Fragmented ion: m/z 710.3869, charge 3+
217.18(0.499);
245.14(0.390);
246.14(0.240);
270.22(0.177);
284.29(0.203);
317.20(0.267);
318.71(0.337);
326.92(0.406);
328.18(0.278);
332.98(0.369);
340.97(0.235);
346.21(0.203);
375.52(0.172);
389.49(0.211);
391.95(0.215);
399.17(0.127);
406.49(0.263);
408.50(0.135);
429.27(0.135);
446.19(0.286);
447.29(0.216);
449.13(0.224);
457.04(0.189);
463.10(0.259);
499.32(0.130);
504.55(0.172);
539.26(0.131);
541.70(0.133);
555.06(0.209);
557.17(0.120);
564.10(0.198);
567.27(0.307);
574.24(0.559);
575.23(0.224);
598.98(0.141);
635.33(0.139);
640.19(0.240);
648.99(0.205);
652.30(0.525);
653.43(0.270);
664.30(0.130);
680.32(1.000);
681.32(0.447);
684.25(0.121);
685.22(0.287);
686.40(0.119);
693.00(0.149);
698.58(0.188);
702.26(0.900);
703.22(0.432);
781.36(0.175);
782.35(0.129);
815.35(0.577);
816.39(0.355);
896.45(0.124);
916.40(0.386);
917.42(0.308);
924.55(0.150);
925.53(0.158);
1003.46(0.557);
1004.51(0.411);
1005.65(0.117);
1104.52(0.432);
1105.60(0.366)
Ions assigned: y2 = 246.14, b5²⁺ = 284.29, y3 = 317.20, b3 = 399.17, y4 = 446.19, a5 = 539.26, y5-NH3 = 557.17, b10²⁺ = 564.10, b5 = 567.27, y5 = 574.24, y5+i = 575.23, b12-H2O²⁺ = 648.99, b6 = 680.32, b6+i = 681.32, y6-H2O = 684.25, y6-NH3 = 685.22, y6-NH3+i = 686.40, y6 = 702.26, y6+i = 703.22, y7 = 815.35, y7+i = 816.39, a8 = 896.45, y8 = 916.40, b8 = 924.55, y9 = 1003.46, y9+i = 1004.51, y10 = 1104.52, y10+i = 1105.60
Likeliest peptide: KRNPALPFTTSTLQQEAAR, confident
PTMs: none; Molecular formula: C92H153N29O29; Theoretical neutral mass: 2128.1389 Da; Bonds covered: 13 of 18; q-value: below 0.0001; Residues whose order the peaks leave open: K1-N3, P4-A5, P7-F8, A18-R19

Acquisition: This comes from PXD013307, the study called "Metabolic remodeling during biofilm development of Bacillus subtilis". The sample originates from Bacillus subtilis subsp. subtilis NCIB 3610 = ATCC 6051 = DSM 10. Conditions of this sample: strain: NCIB 3610; material: pellicle biofilm cells; time: 32 h. Peptides were generated by digestion with trypsin. Frag. method: HCD. Fragments were measured at unit resolution, so match them within 0.5 m/z.